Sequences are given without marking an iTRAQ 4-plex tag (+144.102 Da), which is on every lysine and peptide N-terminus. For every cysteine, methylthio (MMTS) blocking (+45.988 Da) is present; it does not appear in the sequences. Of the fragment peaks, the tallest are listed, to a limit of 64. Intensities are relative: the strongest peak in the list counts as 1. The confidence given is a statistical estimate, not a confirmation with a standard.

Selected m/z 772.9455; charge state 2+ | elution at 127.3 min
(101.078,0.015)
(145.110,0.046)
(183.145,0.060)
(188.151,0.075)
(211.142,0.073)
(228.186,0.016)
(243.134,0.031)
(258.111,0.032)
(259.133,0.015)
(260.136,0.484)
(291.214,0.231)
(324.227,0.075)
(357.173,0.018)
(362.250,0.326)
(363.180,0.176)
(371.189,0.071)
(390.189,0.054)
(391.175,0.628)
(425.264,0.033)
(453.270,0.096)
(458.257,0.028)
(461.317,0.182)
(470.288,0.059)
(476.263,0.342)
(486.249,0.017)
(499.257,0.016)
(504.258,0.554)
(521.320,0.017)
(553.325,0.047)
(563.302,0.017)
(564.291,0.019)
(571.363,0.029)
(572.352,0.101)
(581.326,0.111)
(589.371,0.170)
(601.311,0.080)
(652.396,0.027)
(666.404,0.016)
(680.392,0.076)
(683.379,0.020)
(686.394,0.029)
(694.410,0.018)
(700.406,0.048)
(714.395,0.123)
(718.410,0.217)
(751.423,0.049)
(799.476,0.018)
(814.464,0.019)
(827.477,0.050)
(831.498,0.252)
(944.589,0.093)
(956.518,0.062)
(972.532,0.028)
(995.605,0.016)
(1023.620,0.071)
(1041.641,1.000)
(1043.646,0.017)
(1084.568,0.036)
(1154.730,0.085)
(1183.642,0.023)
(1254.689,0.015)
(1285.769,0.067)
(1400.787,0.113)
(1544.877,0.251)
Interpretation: DMLPILEQVAK (0.99)
Mods: only the fixed ones | Precursor error: -7.9 ppm | Matched intensity: 85% | Bond coverage: 10 of 10 | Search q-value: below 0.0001 | Taxon: Acidithiobacillus ferrooxidans
Assigned peaks:
145.110 tag ion
211.142 internal LP
243.134 internal LE
260.136 b1+
291.214 y1+
324.227 internal LPI
357.173 internal EQV
362.250 y2+
363.180 a2+
371.189 internal LEQ
391.175 b2+
453.270 internal PILE
461.317 y3+
476.263 a3+
486.249 b3-H2O+
504.258 b3+
521.320 y8++
571.363 y4-H2O+
572.352 y4-NH3+
581.326 internal PILEQ
589.371 y4+
601.311 b4+
680.392 internal PILEQV
686.394 a5+
700.406 y5-H2O+
714.395 b5+
718.410 y5+
814.464 y6-NH3+
827.477 b6+
831.498 y6+
944.589 y7+
956.518 b7+
1023.620 y8-H2O+
1041.641 y8+
1084.568 b8+
1154.730 y9+
1183.642 b9+
1254.689 b10+
1285.769 y10+

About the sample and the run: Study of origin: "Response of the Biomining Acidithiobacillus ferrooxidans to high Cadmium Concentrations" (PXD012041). Organism: Acidithiobacillus ferrooxidans ATCC 53993. Recorded for this sample: strain: ATCC 53993; material: cells; itraq mix: control (114), adapted to 100 mM CdSO4 (115), 60 min shock in 75 mM CdSO4 (116). The proteins had been digested by trypsin. The mass spectrometer used for acquisition was TripleTOF 5600.